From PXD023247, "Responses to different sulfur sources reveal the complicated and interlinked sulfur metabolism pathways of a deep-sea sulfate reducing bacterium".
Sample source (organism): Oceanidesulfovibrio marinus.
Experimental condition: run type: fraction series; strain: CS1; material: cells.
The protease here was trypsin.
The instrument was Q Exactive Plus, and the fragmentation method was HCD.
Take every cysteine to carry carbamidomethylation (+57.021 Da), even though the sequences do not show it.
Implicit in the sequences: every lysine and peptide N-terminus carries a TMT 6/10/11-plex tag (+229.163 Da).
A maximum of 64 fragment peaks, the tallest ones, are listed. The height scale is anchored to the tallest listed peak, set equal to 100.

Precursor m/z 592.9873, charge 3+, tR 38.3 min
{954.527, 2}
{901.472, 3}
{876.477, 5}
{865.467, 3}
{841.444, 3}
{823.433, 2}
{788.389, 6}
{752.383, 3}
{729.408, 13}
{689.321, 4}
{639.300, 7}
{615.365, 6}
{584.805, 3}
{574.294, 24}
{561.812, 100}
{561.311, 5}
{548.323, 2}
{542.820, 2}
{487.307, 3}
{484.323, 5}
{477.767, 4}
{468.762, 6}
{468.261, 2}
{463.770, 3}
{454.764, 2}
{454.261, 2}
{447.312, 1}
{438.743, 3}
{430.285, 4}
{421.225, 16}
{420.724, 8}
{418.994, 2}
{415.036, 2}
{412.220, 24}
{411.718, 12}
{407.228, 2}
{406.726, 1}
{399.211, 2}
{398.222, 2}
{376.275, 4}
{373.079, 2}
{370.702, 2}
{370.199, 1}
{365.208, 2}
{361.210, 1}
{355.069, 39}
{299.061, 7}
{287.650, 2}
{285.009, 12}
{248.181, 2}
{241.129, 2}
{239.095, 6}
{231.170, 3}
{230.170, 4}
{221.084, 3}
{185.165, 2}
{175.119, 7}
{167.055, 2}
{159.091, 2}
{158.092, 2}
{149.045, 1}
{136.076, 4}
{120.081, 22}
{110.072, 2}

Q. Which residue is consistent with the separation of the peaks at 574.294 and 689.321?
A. Gap 115.027: aspartate (D), residue mass 115.027.

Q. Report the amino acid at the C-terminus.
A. Arginine, i.e. R.

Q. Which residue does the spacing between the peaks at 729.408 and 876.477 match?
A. The separation is 147.069, consistent with phenylalanine (F) at residue mass 147.068.

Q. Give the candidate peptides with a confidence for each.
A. SLGQNFLVDPNTSR (secure, 99%)

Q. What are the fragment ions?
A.
* 574.294 = y5
* 120.081 = imm. F
* 729.408 = b5
* 175.119 = y1
* 788.389 = y7
* 615.365 = b4
* 876.477 = b6
* 230.170 = cleaved tag
* 689.321 = y6
* 430.285 = b2
* 901.472 = y8
* 487.307 = b3
* 287.650 = y5^2
* 158.092 = y1-NH3